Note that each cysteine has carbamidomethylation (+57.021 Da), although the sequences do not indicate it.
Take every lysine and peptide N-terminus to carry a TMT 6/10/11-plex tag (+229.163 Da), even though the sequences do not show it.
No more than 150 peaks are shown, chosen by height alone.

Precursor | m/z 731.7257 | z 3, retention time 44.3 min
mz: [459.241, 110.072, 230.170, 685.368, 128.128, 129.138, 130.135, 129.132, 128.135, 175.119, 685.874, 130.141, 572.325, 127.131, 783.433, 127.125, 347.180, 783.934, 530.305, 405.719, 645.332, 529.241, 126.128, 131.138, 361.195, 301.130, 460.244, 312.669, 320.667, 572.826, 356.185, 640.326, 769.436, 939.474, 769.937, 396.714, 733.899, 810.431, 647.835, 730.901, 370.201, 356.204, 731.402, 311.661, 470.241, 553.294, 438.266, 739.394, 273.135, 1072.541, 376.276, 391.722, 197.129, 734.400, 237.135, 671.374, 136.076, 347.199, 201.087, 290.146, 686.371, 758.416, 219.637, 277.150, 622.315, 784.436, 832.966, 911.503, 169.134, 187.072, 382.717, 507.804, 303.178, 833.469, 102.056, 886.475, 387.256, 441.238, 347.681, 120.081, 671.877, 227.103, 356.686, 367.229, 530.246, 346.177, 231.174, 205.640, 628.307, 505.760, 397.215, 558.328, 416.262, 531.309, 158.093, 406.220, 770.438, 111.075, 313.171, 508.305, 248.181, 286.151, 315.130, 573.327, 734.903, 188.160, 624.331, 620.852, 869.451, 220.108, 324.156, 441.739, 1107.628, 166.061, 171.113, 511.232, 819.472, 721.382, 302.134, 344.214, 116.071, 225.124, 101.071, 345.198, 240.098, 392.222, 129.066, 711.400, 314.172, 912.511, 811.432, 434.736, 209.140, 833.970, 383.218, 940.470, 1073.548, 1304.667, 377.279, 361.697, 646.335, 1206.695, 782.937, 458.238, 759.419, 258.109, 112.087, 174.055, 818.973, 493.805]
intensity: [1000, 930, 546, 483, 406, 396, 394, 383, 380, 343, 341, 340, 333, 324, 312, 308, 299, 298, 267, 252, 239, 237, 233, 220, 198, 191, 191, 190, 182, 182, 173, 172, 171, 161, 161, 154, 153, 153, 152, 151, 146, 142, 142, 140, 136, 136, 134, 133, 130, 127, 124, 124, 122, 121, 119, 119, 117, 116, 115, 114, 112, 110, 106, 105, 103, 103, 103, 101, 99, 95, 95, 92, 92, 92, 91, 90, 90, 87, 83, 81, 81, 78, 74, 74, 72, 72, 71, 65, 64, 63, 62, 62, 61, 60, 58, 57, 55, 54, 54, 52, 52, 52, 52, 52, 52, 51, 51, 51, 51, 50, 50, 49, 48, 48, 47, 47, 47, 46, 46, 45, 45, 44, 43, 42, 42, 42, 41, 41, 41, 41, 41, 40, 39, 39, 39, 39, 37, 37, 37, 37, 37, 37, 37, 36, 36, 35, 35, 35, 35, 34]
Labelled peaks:
y4 529.241
y5 628.307
b2 344.214
b3 459.241
b6^2+ 507.804
b7^2+ 572.325
b8^2+ 620.852
b9^2+ 685.368
b10^2+ 733.899
b11^2+ 783.433
b12^2+ 832.966
y4-H2O 511.232
y12-H2O^2+ 810.431
PEP internal 324.156
PTKEPE internal 911.503
E immonium 102.056
H immonium 110.072
Y immonium 136.076
tag ion 230.170
reporter 126.128
reporter 127.125
reporter 127.131
reporter 128.128
reporter 128.135
reporter 129.132
reporter 129.138
reporter 130.135
reporter 130.141
reporter 131.138
H immonium isotope 111.075
tag ion isotope 231.174
b3 isotope 460.244
b6^2+ isotope 508.305
y4 isotope 530.246
b7^2+ isotope 572.826
b7^2+ 2nd isotope 573.327
b9^2+ isotope 685.874
b9^2+ 2nd isotope 686.371
b10^2+ isotope 734.400
b10^2+ 2nd isotope 734.903
b11^2+ isotope 783.934
b11^2+ 2nd isotope 784.436
b12^2+ isotope 833.469
b12^2+ 2nd isotope 833.970
PTKEPE internal isotope 912.511
Hits:
* GGDPTKEPEPVVHYD[-18.0106]I (85%)
* another sequence or form (15%)
Molecular formula: C94[13C]8H155N21[15N]2O30; Error: +1.5 ppm; Cleavages seen: 9 of 15; Protein match: NADH dehydrogenase [ubiquinone] 1 beta subcomplex subunit 8, mitochondrial (Ndufb8, Q9D6J5); Taxon: Mus musculus

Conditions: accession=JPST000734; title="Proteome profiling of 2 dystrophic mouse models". The sample material stems from Mus musculus. Digestion protease: trypsin. Peptides were fragmented with HCD and the spectra were recorded on Q Exactive.